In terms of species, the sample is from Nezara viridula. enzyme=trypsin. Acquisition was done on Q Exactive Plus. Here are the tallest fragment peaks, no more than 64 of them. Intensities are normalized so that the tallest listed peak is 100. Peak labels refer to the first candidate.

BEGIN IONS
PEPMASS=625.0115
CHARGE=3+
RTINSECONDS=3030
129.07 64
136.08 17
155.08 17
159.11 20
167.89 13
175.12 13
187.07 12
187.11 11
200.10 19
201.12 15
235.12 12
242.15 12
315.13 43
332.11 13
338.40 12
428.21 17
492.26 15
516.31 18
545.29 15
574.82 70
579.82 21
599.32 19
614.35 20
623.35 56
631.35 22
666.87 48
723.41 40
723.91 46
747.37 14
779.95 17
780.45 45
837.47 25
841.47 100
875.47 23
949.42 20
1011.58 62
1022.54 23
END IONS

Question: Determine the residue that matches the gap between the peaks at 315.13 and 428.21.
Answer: With a residue mass of 113.08, leucine or isoleucine (L/I) matches the gap of 113.08.

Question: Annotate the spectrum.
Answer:
ion	m/z
b2	129.07
y1	175.12
internal AD	187.07
b3	200.10
internal IS	201.12
internal PH	235.12
b4	315.13
b5	428.21
y4	516.31
y10 2+	574.82
y11-H2O 2+	614.35
y11 2+	623.35
y5	631.35
y12 2+	666.87
y13 2+	723.41
y13 2+ isotope	723.91
y14 2+	779.95
y15 2+	837.47
y7	841.47
y9	1011.58

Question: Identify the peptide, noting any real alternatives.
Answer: GAADIISPHGLPLDLLDR
Probability: 99%

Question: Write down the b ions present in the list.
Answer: b2, b3, b4 and b5.

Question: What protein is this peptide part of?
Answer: RuvB-like helicase (NEZAVI_LOCUS13012, A0A9P0HL53), residues 340 to 357.

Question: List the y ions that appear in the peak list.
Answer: y1, y4, y5, y7, y9, y10, y11, y12, y13, y14 and y15.

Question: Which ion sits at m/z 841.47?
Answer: The signal at m/z 841.47 corresponds to y7, namely the last 7 residues (PLDLLDR), charge 1+.